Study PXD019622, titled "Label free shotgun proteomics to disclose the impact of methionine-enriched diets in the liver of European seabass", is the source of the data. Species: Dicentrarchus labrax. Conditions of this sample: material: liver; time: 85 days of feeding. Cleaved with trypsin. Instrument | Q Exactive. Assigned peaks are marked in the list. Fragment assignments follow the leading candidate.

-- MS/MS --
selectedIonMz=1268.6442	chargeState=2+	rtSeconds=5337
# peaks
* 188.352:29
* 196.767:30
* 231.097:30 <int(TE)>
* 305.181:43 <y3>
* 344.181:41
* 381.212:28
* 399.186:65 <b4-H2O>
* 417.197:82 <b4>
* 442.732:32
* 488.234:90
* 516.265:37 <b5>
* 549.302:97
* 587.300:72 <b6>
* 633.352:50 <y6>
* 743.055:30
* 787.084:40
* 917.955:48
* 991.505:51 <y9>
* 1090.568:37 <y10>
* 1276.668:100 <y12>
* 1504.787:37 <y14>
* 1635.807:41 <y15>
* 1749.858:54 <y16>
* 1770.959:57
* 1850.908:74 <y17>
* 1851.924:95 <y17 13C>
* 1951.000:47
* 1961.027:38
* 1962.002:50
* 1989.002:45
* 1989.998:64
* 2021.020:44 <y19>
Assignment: VSTEVAVTNMDLSVVDKDQSIGTK, firm
Elemental formula: C106H182N28O41S
Explained intensity: 54%
Cleavages seen: 12 of 23
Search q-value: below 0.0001